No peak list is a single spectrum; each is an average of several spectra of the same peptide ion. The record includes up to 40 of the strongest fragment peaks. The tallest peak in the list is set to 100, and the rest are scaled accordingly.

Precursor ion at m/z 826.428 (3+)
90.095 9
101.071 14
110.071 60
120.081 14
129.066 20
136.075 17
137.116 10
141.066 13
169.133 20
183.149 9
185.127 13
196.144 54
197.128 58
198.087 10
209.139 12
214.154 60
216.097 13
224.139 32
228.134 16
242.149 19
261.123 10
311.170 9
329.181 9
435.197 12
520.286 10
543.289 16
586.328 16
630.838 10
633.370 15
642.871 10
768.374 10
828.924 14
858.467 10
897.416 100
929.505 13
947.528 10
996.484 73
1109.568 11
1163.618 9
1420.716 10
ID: QLINTVHVDM(+57.02)LIVPLR(+57.02)DEEE
Confidence in the match: 30%
Runners-up: QLINTVH(+57.02)VDMLIVPLR(+57.02)DEEE (10%)
The doubt is over which residue is modified.
Peak identities, taking the likeliest candidate: 996.484 [y16-NH3^2]; 110.071 [Imm-H]; 214.154 [a2]; 224.139 [b2-H2O]; 242.149 [b2]; 101.071 [a1]; 1109.568 [y18-H2O^2]; 311.170 [INT-H2O internal]; 329.181 [INT internal]

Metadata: The biological material was derived from Escherichia coli. MS/MS fragmentation: HCD.